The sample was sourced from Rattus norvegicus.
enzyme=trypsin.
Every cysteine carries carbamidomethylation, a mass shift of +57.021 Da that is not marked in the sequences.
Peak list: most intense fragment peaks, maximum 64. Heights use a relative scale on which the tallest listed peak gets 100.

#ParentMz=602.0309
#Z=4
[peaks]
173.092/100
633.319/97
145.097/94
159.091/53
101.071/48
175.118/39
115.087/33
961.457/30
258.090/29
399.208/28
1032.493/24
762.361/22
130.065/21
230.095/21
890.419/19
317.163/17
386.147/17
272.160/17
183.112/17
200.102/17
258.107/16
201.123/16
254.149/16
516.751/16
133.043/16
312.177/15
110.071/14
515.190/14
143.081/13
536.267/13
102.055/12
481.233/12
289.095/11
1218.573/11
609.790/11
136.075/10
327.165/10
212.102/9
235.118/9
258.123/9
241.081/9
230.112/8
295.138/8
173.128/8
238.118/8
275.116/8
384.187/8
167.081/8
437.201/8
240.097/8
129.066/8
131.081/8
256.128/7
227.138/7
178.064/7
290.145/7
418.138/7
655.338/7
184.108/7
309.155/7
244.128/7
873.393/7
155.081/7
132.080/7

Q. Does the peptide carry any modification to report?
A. Modifications to report: none.

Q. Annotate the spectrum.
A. 175.118: y1 +R; 312.177: y2 +H; 399.208: y3 +S; 536.267: y4 +H; 633.319: y5 +P; 317.163: y5^2+; 762.361: y6 +E; 890.419: y7 +Q; 961.457: y8 +A; 481.233: y8^2+; 1032.493: y9 +A; 516.751: y9^2+; 1218.573: y10 +W; 609.790: y10^2+; 173.092: b2 +TA; 272.160: b3 +V; 873.393: y7-17; 437.201: y7-17^2+; 155.081: b2-18; 254.149: b3-18; 655.338: b8-18; 145.097: a2; 115.087: int(AA-28); 129.066: int(AG); 143.081: int(AA); 173.128: int(VT-28); 183.112: int(VT-18); 200.102: int(AQ); 201.123: int(VT); 212.102: int(AGT-18); 230.095: int(PC-28); 230.112: int(AGT); 235.118: int(PH); 238.118: int(GTP-18); 240.097: int(QE-18); 244.128: int(TAA); 256.128: int(GTP); 258.090: int(PC); 258.107: int(QE); 258.123: int(WA); 289.095: int(CQ); 327.165: int(AGTP); 386.147: int(PCQ); 418.138: int(CQE); 515.190: int(PCQE); 101.071: immonium Q; 102.055: immonium E; 110.071: immonium H; 133.043: immonium C(cam); 159.091: immonium W

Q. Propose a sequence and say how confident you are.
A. TAVTAAGTPCQEWAAQEPHSHR
Estimated confidence: 99%